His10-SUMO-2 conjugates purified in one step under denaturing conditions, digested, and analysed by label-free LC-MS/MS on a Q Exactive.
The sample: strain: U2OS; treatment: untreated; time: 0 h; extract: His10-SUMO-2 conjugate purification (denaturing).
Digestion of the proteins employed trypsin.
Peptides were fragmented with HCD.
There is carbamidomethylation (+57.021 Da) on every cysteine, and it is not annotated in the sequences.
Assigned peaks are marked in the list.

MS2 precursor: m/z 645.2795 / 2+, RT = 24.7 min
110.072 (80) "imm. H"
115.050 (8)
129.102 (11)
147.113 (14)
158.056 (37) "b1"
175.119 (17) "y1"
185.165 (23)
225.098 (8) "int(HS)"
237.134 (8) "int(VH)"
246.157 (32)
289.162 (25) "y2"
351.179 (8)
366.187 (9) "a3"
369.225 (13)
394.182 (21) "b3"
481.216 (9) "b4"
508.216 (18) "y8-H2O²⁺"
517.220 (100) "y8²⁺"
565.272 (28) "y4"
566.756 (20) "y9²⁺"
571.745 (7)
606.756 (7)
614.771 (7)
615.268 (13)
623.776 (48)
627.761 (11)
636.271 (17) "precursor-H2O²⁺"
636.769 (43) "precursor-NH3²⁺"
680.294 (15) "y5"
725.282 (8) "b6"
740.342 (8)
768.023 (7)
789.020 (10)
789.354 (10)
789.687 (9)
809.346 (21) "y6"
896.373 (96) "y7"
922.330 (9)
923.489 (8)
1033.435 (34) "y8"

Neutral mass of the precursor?
1288.544 Da; that is (m/z − 1.00728) times 2.

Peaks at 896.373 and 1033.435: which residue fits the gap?
It works out to 137.062, which fits histidine (H) (residue mass 137.059).

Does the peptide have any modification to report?
Yes, this peptide carries carbamylation on the N-terminus.

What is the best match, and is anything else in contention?
(+43.01)-NVHSEDFENR
How sure: 99%

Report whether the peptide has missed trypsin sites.
No.

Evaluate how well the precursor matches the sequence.
The deviation from the calculated m/z of 645.2789 is +0.9 ppm.

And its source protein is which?
Activity-dependent neuroprotector homeobox protein (ADNP, Q9H2P0), residues 95 to 104.

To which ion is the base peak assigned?
The m/z 517.220 peak is y8²⁺, meaning the last 8 residues (HSEDFENR), charge 2+.